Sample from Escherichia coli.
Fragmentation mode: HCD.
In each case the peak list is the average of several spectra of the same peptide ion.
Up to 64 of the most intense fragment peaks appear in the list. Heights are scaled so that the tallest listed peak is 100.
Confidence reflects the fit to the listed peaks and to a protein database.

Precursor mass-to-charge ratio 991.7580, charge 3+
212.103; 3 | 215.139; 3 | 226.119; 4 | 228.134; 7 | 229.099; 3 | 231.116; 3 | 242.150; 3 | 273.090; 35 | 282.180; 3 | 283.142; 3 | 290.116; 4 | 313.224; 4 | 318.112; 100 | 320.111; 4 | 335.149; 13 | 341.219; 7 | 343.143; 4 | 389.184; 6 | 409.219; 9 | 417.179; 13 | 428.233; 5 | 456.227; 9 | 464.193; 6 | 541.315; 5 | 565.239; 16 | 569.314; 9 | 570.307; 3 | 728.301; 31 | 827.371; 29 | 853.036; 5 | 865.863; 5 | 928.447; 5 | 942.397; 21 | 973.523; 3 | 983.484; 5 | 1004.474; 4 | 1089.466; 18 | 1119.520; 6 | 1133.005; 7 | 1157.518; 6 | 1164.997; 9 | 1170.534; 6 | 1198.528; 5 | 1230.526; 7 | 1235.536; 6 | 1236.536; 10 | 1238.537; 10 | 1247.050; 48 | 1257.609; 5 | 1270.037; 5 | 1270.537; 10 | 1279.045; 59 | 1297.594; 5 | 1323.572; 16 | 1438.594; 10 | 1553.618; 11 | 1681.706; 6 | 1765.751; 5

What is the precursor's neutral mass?
2972.252 Da, found by subtracting 1.00728 from the m/z and multiplying the difference by 3.

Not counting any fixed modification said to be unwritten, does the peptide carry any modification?
Yes (carbamidomethylation on C11, oxidation on M12, deamidation on N15 and carbamidomethylation on C24).

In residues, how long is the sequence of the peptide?
25 residues in total.

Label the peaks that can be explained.
b3 318.112
y21++ 1279.045
y21-CH4SO++ 1247.050
y5 728.301
y6 827.371
y7 942.397
y8 1089.466
y10 1323.572
y4 565.239
y2 335.149
b4 417.179
y12 1553.618
y21-NH3++ 1270.537
y9 1236.536
y11 1438.594
int. PMGGL 456.227
y19++ 1164.997
int. PMGGLL 569.314
int. GGL 228.134
y19-CH4SO++ 1133.005
int. GGLL 341.219
y20++ 1230.526
a4 389.184
y13 1681.706
y3 464.193
y21-H2O++ 1270.037
y20-CH4SO++ 1198.528
int. PMGG 343.143
a3 290.116
int. PM 229.099
int. PMGGLL isotope 570.307
int. MV 231.116

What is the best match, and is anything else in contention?
DAMVPMGGLLC[Carbamidomethyl]M[Oxidation]KDN[Deamidated]SFFDVYTEC[Carbamidomethyl]R
Conf.: high, 90%
Alternative assignments: DAMVPM[Oxidation]GGLLC[Carbamidomethyl]MKDN[Deamidated]SFFDVYTEC[Carbamidomethyl]R (very low, 10%)
The fragments leave the site open.

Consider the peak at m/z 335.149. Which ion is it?
Peak m/z 335.149 -> y2: the last 2 residues (CR), charge 1+.

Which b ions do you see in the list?
b3 and b4.